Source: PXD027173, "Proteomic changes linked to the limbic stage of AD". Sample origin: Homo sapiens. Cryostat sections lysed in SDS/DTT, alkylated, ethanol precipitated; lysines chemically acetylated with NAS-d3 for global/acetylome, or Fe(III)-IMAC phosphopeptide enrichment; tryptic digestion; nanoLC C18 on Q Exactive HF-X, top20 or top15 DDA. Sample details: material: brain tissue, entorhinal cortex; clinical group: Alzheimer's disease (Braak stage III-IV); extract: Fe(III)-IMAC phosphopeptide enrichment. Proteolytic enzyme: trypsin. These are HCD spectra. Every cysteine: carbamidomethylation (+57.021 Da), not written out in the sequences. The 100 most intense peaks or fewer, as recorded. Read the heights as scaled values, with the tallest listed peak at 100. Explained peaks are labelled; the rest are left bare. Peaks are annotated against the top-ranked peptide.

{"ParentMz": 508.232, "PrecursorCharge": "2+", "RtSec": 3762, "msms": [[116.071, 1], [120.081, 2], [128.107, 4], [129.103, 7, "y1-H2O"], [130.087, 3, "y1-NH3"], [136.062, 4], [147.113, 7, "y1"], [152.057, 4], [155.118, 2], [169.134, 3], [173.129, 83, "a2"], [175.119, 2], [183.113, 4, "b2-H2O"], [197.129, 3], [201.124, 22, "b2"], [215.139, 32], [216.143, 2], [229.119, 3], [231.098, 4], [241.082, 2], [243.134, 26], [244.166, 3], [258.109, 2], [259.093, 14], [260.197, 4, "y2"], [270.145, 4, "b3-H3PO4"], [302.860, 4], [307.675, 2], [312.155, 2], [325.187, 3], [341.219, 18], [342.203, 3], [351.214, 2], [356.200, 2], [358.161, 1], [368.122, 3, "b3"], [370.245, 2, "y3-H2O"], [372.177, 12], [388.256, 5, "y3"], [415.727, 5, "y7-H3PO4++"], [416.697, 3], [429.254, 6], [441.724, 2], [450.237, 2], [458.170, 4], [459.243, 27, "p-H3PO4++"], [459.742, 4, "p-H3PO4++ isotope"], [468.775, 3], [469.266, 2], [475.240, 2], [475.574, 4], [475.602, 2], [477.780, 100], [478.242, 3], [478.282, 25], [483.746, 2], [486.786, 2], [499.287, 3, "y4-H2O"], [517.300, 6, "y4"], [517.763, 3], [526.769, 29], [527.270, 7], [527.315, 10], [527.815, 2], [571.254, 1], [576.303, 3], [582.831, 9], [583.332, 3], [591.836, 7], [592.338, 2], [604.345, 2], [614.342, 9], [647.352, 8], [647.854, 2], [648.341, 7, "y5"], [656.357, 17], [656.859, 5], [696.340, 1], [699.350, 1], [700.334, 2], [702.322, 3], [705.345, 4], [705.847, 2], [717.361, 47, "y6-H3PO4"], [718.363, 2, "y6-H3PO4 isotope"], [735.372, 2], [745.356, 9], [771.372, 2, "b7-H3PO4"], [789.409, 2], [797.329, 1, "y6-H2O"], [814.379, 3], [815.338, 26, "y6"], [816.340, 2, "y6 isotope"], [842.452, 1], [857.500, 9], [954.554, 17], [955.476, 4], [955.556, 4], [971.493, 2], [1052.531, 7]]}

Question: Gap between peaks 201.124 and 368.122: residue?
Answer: The interval measures 166.998 and matches serine (S) with phosphorylation, residue mass 166.998.

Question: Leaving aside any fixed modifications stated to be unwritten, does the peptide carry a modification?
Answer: Yes: phosphorylation on S3.

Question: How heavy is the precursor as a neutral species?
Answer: In daltons, 1014.449, from (m/z − 1.00728) × 2.

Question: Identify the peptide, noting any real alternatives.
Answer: SIS[+79.9663]MEQLK (confidence 99%)